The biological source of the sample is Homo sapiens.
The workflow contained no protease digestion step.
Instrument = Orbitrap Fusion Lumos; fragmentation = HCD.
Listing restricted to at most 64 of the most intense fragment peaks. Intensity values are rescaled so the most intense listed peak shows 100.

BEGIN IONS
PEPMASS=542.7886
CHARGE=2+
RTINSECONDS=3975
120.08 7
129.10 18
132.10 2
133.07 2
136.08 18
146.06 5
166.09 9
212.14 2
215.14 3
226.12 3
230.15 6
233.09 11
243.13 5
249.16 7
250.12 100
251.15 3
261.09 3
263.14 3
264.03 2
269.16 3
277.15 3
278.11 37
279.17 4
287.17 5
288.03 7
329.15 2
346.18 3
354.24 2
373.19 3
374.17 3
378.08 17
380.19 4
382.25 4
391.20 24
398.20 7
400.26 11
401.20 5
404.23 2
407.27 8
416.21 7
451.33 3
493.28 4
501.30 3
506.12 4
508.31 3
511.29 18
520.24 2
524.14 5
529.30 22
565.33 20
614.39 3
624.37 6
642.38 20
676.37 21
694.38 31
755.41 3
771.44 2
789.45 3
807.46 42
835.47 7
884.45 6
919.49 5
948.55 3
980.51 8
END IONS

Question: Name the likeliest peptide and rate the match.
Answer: NYIEGTKLF
Confidence: firm, 99%

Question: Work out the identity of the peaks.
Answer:
120.08,F immonium
136.08,Y immonium
166.09,y(1)
212.14,internal TK-H2O
215.14,internal IE-CO
230.15,internal TK
243.13,internal IE
249.16,internal YI-CO
250.12,a(2)
261.09,b(2)-NH3
269.16,internal GTK-H2O
277.15,internal YI
278.11,b(2)
279.17,y(2)
287.17,internal GTK
373.19,b(3)-H2O
374.17,b(3)-NH3
391.20,b(3)
400.26,internal GTKL
401.20,internal IEGT
404.23,y(7)++
407.27,y(3)
416.21,internal EGTK
508.31,y(4)
520.24,b(4)
565.33,y(5)
676.37,y(6)-H2O
694.38,y(6)
789.45,y(7)-H2O
807.46,y(7)
919.49,b(8)

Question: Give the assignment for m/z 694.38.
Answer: At m/z 694.38 the ion is y(6), which denotes the last 6 residues (EGTKLF), charge 1+.

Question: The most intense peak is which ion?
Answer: It is a(2) at m/z 250.12: the first 2 residues (NY), charge 1+, minus CO.

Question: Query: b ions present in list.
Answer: b2, b3, b4 and b8.

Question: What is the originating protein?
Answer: Beta-Ala-His dipeptidase (CNDP1, Q96KN2), residues 488 to 496.